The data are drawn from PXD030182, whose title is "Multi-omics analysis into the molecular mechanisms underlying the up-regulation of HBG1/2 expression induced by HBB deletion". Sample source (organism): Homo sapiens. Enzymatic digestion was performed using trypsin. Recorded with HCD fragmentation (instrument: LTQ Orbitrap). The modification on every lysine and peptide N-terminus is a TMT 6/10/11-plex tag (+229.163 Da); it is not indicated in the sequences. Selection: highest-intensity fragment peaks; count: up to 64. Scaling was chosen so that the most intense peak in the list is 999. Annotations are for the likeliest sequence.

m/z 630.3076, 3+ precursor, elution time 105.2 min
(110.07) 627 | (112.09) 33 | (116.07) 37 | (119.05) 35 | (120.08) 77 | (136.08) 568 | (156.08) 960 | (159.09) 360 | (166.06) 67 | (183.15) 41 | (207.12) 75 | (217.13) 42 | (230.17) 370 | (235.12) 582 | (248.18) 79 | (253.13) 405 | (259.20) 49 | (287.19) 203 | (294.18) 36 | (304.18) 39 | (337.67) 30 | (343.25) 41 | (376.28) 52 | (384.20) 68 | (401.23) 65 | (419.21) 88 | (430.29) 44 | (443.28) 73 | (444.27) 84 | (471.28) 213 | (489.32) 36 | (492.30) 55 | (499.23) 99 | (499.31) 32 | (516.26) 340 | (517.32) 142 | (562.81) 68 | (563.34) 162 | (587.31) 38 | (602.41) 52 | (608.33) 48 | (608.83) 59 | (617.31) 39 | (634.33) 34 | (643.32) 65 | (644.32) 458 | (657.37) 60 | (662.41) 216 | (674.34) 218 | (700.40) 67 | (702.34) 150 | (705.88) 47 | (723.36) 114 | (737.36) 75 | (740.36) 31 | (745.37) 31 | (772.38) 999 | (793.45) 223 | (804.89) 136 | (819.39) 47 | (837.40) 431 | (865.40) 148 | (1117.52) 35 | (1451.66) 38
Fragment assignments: 110.07 -> imm(H), 112.09 -> imm(R-NH3), 120.08 -> imm(F), 136.08 -> imm(Y), 156.08 -> y1, 159.09 -> imm(W), 230.17 -> intact tag, 235.12 -> y2-H2O, 253.13 -> y2, 259.20 -> a1, 287.19 -> b1, 304.18 -> internal FR, 401.23 -> internal PFR, 419.21 -> internal FRD, 443.28 -> a3, 471.28 -> b3, 516.26 -> internal DPFR, 644.32 -> b9 2+, 702.34 -> internal PFRDW, 737.36 -> b10 2+, 772.38 -> b5, 865.40 -> internal PFRDWY, 1117.52 -> y8
Interpretation: GPSWDPFRDWYPH (0.99)
Formula: C88[13C]4H118N21[15N]O22
Calculated mass: 1887.8896 Da
From protein: Heat shock protein beta-1 (HSPB1, P04792)
Neutral mass: 1887.901 Da
Specificity: one end was not made by the enzyme
Order not shown by the fragments: P2-S3, W4-D5, P6-D9